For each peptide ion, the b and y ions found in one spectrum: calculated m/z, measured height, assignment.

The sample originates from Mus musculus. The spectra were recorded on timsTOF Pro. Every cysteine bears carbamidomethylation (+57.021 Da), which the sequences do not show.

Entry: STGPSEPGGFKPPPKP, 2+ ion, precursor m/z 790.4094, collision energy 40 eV
mz[430.193]=19 <b5>
mz[438.271]=20 <y4>
mz[535.324]=100 <y5>
mz[559.236]=50 <b6>
mz[663.419]=18 <y6>
mz[810.487]=20 <y7>
mz[867.509]=38 <y8>
mz[917.400]=30 <b10>
mz[924.530]=29 <y9>
mz[1021.583]=29 <y10>
mz[1045.495]=17 <b11>

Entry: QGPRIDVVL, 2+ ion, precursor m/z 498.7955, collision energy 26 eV
mz[667.352]=19 <b6>
mz[766.421]=100 <b7>
mz[811.504]=20 <y7>
mz[865.489]=30 <b8>
mz[868.525]=16 <y8>

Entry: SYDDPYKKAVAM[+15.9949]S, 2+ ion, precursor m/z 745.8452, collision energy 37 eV
mz[324.122]=50 <y3>
mz[366.130]=51 <b3>
mz[423.191]=42 <y4>
mz[481.157]=100 <b4>
mz[494.228]=26 <y5>
mz[578.209]=52 <b5>
mz[622.323]=49 <y6>
mz[741.273]=12 <b6>
mz[750.418]=48 <y7>
mz[869.368]=51 <b7>
mz[913.481]=77 <y8>
mz[997.463]=28 <b8>
mz[1010.534]=36 <y9>
mz[1068.500]=41 <b9>

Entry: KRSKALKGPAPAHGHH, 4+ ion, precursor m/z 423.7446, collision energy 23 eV
mz[328.157]=20 <y6++>
mz[342.729]=26 <b6++>
mz[350.157]=15 <y3>
mz[363.675]=19 <y7++>
mz[372.235]=16 <b3>
mz[406.777]=100 <b7++>
mz[412.202]=28 <y8++>
mz[435.288]=21 <b8++>
mz[440.712]=40 <y9++>
mz[483.814]=19 <b9++>
mz[487.216]=36 <y4>
mz[500.330]=30 <b4>
mz[504.760]=41 <y10++>
mz[519.333]=66 <b10++>
mz[558.253]=24 <y5>
mz[561.302]=27 <y11++>
mz[571.367]=23 <b5>
mz[603.378]=25 <b12++>
mz[655.306]=45 <y6>
mz[671.907]=25 <b13++>
mz[684.452]=67 <b6>
mz[700.418]=26 <b14++>
mz[726.343]=26 <y7>
mz[812.547]=23 <b7>
mz[823.396]=17 <y8>
mz[869.568]=6 <b8>
mz[880.417]=17 <y9>
mz[1037.658]=9 <b10>

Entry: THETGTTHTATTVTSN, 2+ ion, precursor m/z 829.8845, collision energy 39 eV
mz[321.140]=100 <y3>
mz[368.156]=43 <b3>
mz[420.209]=75 <y4>
mz[469.204]=70 <b4>
mz[521.257]=82 <y5>
mz[526.226]=47 <b5>
mz[622.304]=72 <y6>
mz[627.273]=48 <b6>
mz[693.341]=15 <y7>
mz[728.321]=58 <b7>
mz[794.389]=34 <y8>
mz[865.380]=37 <b8>
mz[931.448]=68 <y9>
mz[966.428]=68 <b9>
mz[1032.496]=48 <y10>
mz[1037.465]=76 <b10>

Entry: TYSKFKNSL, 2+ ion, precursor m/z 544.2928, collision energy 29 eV
mz[333.177]=76 <y3>
mz[352.150]=52 <b3>
mz[461.272]=76 <y4>
mz[480.245]=66 <b4>
mz[608.340]=100 <y5>
mz[627.314]=56 <b5>
mz[736.435]=61 <y6>
mz[755.409]=32 <b6>
mz[823.467]=95 <y7>
mz[869.452]=58 <b7>
mz[956.484]=21 <b8>
mz[986.531]=46 <y8>